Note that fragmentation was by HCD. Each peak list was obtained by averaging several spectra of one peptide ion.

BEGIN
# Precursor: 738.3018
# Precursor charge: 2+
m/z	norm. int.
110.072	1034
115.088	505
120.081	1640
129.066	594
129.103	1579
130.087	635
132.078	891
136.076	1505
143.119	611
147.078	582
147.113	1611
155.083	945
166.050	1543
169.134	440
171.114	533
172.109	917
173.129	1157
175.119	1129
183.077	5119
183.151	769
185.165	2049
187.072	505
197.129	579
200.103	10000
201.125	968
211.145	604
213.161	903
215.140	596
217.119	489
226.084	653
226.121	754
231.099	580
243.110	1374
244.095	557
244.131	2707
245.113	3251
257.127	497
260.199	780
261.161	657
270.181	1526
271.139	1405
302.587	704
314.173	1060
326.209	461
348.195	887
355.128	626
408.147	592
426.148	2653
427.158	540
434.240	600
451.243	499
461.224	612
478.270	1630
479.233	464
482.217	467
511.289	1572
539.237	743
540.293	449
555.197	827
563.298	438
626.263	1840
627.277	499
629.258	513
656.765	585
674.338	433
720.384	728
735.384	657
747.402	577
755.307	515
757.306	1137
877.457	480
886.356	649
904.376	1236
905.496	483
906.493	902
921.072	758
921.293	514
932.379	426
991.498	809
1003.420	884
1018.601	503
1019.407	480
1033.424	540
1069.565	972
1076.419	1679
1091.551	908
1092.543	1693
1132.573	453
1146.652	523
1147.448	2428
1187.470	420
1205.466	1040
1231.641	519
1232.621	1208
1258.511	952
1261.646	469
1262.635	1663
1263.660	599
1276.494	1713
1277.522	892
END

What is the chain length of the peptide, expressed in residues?
11 residues long.

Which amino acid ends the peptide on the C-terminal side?
Residue: lysine (K).

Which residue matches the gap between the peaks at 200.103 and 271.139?
Difference 71.036, in line with alanine (A) (residue mass 71.037).

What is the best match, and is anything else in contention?
AQAGDFMSLC[Glutathione]K (99%)

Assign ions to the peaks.
120.081 -> immonium F; 129.103 -> y1-H2O; 130.087 -> y1-NH3; 147.113 -> y1; 172.109 -> a2; 183.077 -> b2-NH3; 200.103 -> b2; 244.095 -> int AGD; 257.127 -> int QAG; 271.139 -> b3; 479.233 -> int FMSL; 555.197 -> y2; 755.307 -> y4; 886.356 -> y5; 904.376 -> b9-NH3; 1033.424 -> y6; 1187.470 -> y8-H2O; 1205.466 -> y8; 1258.511 -> y9-H2O; 1276.494 -> y9

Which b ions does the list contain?
b2 and b3.